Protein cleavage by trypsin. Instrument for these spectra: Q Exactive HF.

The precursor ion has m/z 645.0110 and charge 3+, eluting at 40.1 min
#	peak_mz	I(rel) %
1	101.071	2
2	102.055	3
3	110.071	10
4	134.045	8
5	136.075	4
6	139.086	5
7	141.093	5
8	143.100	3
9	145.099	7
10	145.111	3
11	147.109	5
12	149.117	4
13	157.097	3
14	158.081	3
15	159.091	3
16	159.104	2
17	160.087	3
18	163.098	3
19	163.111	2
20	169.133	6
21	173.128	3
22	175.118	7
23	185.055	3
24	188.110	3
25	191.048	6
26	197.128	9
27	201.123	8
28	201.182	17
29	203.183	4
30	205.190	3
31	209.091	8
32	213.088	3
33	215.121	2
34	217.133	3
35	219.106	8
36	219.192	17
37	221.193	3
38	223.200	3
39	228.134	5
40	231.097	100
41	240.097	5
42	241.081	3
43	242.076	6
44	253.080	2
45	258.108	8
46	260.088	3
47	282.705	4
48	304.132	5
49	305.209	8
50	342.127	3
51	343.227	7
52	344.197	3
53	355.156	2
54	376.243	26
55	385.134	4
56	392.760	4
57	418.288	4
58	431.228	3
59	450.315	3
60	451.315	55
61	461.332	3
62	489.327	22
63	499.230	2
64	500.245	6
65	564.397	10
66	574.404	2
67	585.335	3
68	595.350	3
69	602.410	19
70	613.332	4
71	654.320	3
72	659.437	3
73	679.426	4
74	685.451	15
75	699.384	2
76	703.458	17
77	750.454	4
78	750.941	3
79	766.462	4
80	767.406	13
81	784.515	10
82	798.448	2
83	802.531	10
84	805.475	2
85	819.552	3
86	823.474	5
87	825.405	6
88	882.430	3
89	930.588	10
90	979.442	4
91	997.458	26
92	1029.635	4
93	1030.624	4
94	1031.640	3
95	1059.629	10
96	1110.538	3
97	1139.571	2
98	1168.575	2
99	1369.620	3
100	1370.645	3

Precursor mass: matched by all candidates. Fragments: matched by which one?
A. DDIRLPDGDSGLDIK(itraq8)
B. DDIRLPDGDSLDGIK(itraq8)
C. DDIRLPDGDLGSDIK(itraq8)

Answer: C

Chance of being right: 99%
Fragment assignments:
ion	m/z
y1	451.315
y2	564.397
y2++	282.705
y3	679.426
y4	766.462
y5	823.474
b4	500.245
b5	613.332
b7	825.405
b8	882.430
b9	997.458
b9++	499.230
b10	1110.538
b13	1369.620
y5-H2O	805.475
b9-H2O	979.442
a5	585.335
tag ion	305.209